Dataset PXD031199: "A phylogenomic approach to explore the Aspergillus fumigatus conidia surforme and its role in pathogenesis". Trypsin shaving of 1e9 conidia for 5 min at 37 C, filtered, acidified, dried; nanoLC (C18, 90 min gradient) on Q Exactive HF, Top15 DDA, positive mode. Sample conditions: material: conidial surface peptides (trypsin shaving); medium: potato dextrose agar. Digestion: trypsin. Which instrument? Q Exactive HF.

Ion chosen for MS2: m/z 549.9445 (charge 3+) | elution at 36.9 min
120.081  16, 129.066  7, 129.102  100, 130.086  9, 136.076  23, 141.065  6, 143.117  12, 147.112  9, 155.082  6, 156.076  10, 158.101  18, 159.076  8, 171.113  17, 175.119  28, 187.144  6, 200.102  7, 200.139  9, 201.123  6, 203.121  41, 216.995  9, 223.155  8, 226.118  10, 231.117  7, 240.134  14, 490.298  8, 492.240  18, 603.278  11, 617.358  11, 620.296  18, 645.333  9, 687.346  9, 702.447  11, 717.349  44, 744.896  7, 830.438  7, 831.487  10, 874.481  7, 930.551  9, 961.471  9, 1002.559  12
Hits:
1) MVAQKEMLPQSTER (confident)
Error: -0.2 ppm
Backbone bonds with an ion: 7 of 13
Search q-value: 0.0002
Precursor neutral mass: 1646.812 Da
Fragment matches: 717.35: y6; 203.12: a2; 175.12: y1; 492.24: y4; 620.30: y5; 603.28: y5-NH3; 961.47: y8; 687.35: b6; 231.12: b2; 830.44: y7